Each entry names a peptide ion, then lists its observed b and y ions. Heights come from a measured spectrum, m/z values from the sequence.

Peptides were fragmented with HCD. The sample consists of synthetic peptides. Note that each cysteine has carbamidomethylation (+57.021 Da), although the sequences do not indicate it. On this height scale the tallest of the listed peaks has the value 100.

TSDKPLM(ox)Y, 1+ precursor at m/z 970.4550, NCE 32
mass: 304.114 | intensity: 10 | ann: b3+
mass: 329.117 | intensity: 48 | ann: y2+
mass: 432.209 | intensity: 14 | ann: b4+
mass: 442.201 | intensity: 15 | ann: y3+
mass: 529.262 | intensity: 8 | ann: b5+
mass: 539.253 | intensity: 100 | ann: y4+
mass: 642.346 | intensity: 19 | ann: b6+
mass: 667.348 | intensity: 11 | ann: y5+
mass: 789.381 | intensity: 11 | ann: b7+

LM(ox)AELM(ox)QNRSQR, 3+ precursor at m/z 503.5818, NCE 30
mass: 175.119 | intensity: 4 | ann: y1+
mass: 261.127 | intensity: 12 | ann: b2+
mass: 303.178 | intensity: 1 | ann: y2+
mass: 332.164 | intensity: 2 | ann: b3+
mass: 390.210 | intensity: 1 | ann: y3+
mass: 394.710 | intensity: 2 | ann: y6++
mass: 468.227 | intensity: 4 | ann: y7++
mass: 524.769 | intensity: 12 | ann: y8++
mass: 589.291 | intensity: 16 | ann: y9++
mass: 624.809 | intensity: 100 | ann: y10++
mass: 698.327 | intensity: 30 | ann: y11++

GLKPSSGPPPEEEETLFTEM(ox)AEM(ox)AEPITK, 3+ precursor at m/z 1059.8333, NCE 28
mass: 147.113 | intensity: 9 | ann: y1+
mass: 171.113 | intensity: 2 | ann: b2+
mass: 248.160 | intensity: 36 | ann: y2+
mass: 299.208 | intensity: 4 | ann: b3+
mass: 361.245 | intensity: 4 | ann: y3+
mass: 396.261 | intensity: 2 | ann: b4+
mass: 458.297 | intensity: 100 | ann: y4+
mass: 570.325 | intensity: 3 | ann: b6+
mass: 576.767 | intensity: 4 | ann: y10++
mass: 587.340 | intensity: 11 | ann: y5+
mass: 627.346 | intensity: 7 | ann: b7+
mass: 658.377 | intensity: 11 | ann: y6+
mass: 724.399 | intensity: 3 | ann: b8+
mass: 768.365 | intensity: 3 | ann: b15++
mass: 805.412 | intensity: 9 | ann: y7+
mass: 821.452 | intensity: 5 | ann: b9+
mass: 824.907 | intensity: 2 | ann: b16++
mass: 934.455 | intensity: 17 | ann: y8+
mass: 1005.492 | intensity: 18 | ann: y9+
mass: 1047.547 | intensity: 4 | ann: b11+
mass: 1152.527 | intensity: 13 | ann: y10+
mass: 1176.589 | intensity: 5 | ann: b12+
mass: 1281.570 | intensity: 8 | ann: y11+
mass: 1305.632 | intensity: 3 | ann: b13+
mass: 1382.618 | intensity: 13 | ann: y12+
mass: 1409.128 | intensity: 3 | ann: b26++
mass: 1434.675 | intensity: 6 | ann: b14+
mass: 1529.686 | intensity: 9 | ann: y13+
mass: 1535.722 | intensity: 4 | ann: b15+
mass: 1648.807 | intensity: 5 | ann: b16+
mass: 1795.875 | intensity: 5 | ann: b17+

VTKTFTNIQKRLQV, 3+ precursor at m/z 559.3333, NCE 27
mass: 118.086 | intensity: 3 | ann: y1+
mass: 201.123 | intensity: 21 | ann: b2+
mass: 246.145 | intensity: 7 | ann: y2+
mass: 322.216 | intensity: 1 | ann: y5++
mass: 329.218 | intensity: 4 | ann: b3+
mass: 359.229 | intensity: 9 | ann: y3+
mass: 386.245 | intensity: 2 | ann: y6++
mass: 396.716 | intensity: 2 | ann: b7++
mass: 430.266 | intensity: 4 | ann: b4+
mass: 442.787 | intensity: 3 | ann: y7++
mass: 453.258 | intensity: 2 | ann: b8++
mass: 499.809 | intensity: 2 | ann: y8++
mass: 515.330 | intensity: 6 | ann: y4+
mass: 517.287 | intensity: 1 | ann: b9++
mass: 550.333 | intensity: 9 | ann: y9++
mass: 623.867 | intensity: 24 | ann: y10++
mass: 643.425 | intensity: 10 | ann: y5+
mass: 659.385 | intensity: 2 | ann: b11++
mass: 674.391 | intensity: 100 | ann: y11++
mass: 678.382 | intensity: 1 | ann: b6+
mass: 715.928 | intensity: 2 | ann: b12++
mass: 738.438 | intensity: 96 | ann: y12++
mass: 771.484 | intensity: 12 | ann: y6+
mass: 779.957 | intensity: 5 | ann: b13++
mass: 788.962 | intensity: 40 | ann: y13++
mass: 792.425 | intensity: 5 | ann: b7+
mass: 884.568 | intensity: 1 | ann: y7+
mass: 905.509 | intensity: 2 | ann: b8+
mass: 998.611 | intensity: 1 | ann: y8+
mass: 1099.658 | intensity: 1 | ann: y9+

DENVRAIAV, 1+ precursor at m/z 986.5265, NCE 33
mass: 245.077 | intensity: 10 | ann: b2+
mass: 359.120 | intensity: 34 | ann: b3+
mass: 458.188 | intensity: 19 | ann: b4+
mass: 529.346 | intensity: 10 | ann: y5+
mass: 614.289 | intensity: 41 | ann: b5+
mass: 685.326 | intensity: 10 | ann: b6+
mass: 742.457 | intensity: 22 | ann: y7+
mass: 869.448 | intensity: 12 | ann: b8+
mass: 871.500 | intensity: 100 | ann: y8+

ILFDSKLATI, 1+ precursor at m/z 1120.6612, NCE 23
mass: 227.175 | intensity: 3 | ann: b2+
mass: 489.271 | intensity: 3 | ann: b4+
mass: 545.366 | intensity: 5 | ann: y5+
mass: 576.303 | intensity: 9 | ann: b5+
mass: 632.398 | intensity: 15 | ann: y6+
mass: 704.398 | intensity: 27 | ann: b6+
mass: 747.425 | intensity: 4 | ann: y7+
mass: 817.482 | intensity: 58 | ann: b7+
mass: 888.519 | intensity: 100 | ann: b8+
mass: 894.493 | intensity: 7 | ann: y8+
mass: 989.567 | intensity: 73 | ann: b9+

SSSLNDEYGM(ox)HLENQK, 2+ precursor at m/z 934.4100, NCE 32
mass: 147.113 | intensity: 28 | ann: y1+
mass: 175.071 | intensity: 18 | ann: b2+
mass: 262.103 | intensity: 69 | ann: b3+
mass: 275.171 | intensity: 27 | ann: y2+
mass: 375.187 | intensity: 16 | ann: b4+
mass: 389.214 | intensity: 83 | ann: y3+
mass: 489.230 | intensity: 8 | ann: b5+
mass: 518.257 | intensity: 94 | ann: y4+
mass: 568.264 | intensity: 18 | ann: y9++
mass: 604.257 | intensity: 22 | ann: b6+
mass: 631.341 | intensity: 67 | ann: y5+
mass: 632.785 | intensity: 9 | ann: y10++
mass: 690.298 | intensity: 19 | ann: y11++
mass: 733.300 | intensity: 12 | ann: b7+
mass: 747.320 | intensity: 39 | ann: y12++
mass: 768.400 | intensity: 83 | ann: y6+
mass: 803.862 | intensity: 25 | ann: y13++
mass: 847.378 | intensity: 30 | ann: y14++
mass: 861.357 | intensity: 8 | ann: b15++
mass: 890.894 | intensity: 7 | ann: y15++
mass: 915.435 | intensity: 16 | ann: y7+
mass: 953.385 | intensity: 7 | ann: b9+
mass: 972.457 | intensity: 100 | ann: y8+
mass: 1135.520 | intensity: 79 | ann: y9+
mass: 1237.479 | intensity: 20 | ann: b11+
mass: 1264.563 | intensity: 34 | ann: y10+
mass: 1350.563 | intensity: 8 | ann: b12+
mass: 1379.590 | intensity: 44 | ann: y11+
mass: 1479.606 | intensity: 11 | ann: b13+
mass: 1493.633 | intensity: 45 | ann: y12+
mass: 1593.649 | intensity: 5 | ann: b14+

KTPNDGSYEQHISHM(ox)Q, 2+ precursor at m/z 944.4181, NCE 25
mass: 230.150 | intensity: 4 | ann: b2+
mass: 294.112 | intensity: 10 | ann: y2+
mass: 431.171 | intensity: 8 | ann: y3+
mass: 518.203 | intensity: 25 | ann: y4+
mass: 556.273 | intensity: 36 | ann: b5+
mass: 631.287 | intensity: 6 | ann: y5+
mass: 768.346 | intensity: 6 | ann: y6+
mass: 829.847 | intensity: 100 | ann: y14++
mass: 871.384 | intensity: 26 | ann: b15++
mass: 880.371 | intensity: 27 | ann: y15++
mass: 992.432 | intensity: 5 | ann: b9+
mass: 1332.564 | intensity: 14 | ann: y11+
mass: 1370.634 | intensity: 7 | ann: b12+

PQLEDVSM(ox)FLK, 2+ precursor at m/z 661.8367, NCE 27
mass: 147.113 | intensity: 25 | ann: y1+
mass: 226.119 | intensity: 100 | ann: b2+
mass: 260.197 | intensity: 10 | ann: y2+
mass: 339.203 | intensity: 31 | ann: b3+
mass: 407.265 | intensity: 7 | ann: y3+
mass: 468.245 | intensity: 6 | ann: b4+
mass: 554.301 | intensity: 4 | ann: y4+
mass: 583.272 | intensity: 18 | ann: b5+
mass: 613.310 | intensity: 12 | ann: y10++
mass: 641.333 | intensity: 32 | ann: y5+
mass: 682.341 | intensity: 6 | ann: b6+
mass: 740.401 | intensity: 15 | ann: y6+
mass: 855.428 | intensity: 24 | ann: y7+
mass: 984.471 | intensity: 36 | ann: y8+
mass: 1097.555 | intensity: 68 | ann: y9+
mass: 1225.613 | intensity: 10 | ann: y10+

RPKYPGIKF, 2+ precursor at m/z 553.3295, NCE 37
mass: 166.086 | intensity: 63 | ann: y1+
mass: 254.161 | intensity: 8 | ann: b2+
mass: 294.181 | intensity: 50 | ann: y2+
mass: 350.200 | intensity: 13 | ann: b6++
mass: 382.256 | intensity: 13 | ann: b3+
mass: 406.742 | intensity: 16 | ann: b7++
mass: 470.790 | intensity: 19 | ann: b8++
mass: 545.319 | intensity: 29 | ann: b4+
mass: 699.394 | intensity: 79 | ann: b6+
mass: 812.478 | intensity: 100 | ann: b7+

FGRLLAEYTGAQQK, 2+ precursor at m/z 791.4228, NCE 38
mass: 147.113 | intensity: 50 | ann: y1+
mass: 205.097 | intensity: 10 | ann: b2+
mass: 275.171 | intensity: 19 | ann: y2+
mass: 361.198 | intensity: 28 | ann: b3+
mass: 474.267 | intensity: 13 | ann: y4+
mass: 474.282 | intensity: 13 | ann: b4+
mass: 531.289 | intensity: 13 | ann: y5+
mass: 587.366 | intensity: 21 | ann: b5+
mass: 632.336 | intensity: 10 | ann: y6+
mass: 658.404 | intensity: 34 | ann: b6+
mass: 787.446 | intensity: 100 | ann: b7+
mass: 795.400 | intensity: 9 | ann: y7+
mass: 950.509 | intensity: 33 | ann: b8+
mass: 1051.557 | intensity: 18 | ann: b9+
mass: 1108.563 | intensity: 63 | ann: y10+
mass: 1108.579 | intensity: 63 | ann: b10+
mass: 1179.616 | intensity: 51 | ann: b11+
mass: 1221.647 | intensity: 10 | ann: y11+
mass: 1307.674 | intensity: 35 | ann: b12+
mass: 1435.733 | intensity: 15 | ann: b13+

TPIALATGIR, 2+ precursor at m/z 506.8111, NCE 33
mass: 175.119 | intensity: 17 | ann: y1+
mass: 199.108 | intensity: 29 | ann: b2+
mass: 288.203 | intensity: 5 | ann: y2+
mass: 312.192 | intensity: 17 | ann: b3+
mass: 345.224 | intensity: 6 | ann: y3+
mass: 383.229 | intensity: 19 | ann: b4+
mass: 446.272 | intensity: 14 | ann: y4+
mass: 456.287 | intensity: 31 | ann: y9++
mass: 517.309 | intensity: 48 | ann: y5+
mass: 630.393 | intensity: 56 | ann: y6+
mass: 701.430 | intensity: 100 | ann: y7+
mass: 814.515 | intensity: 45 | ann: y8+
mass: 911.567 | intensity: 6 | ann: y9+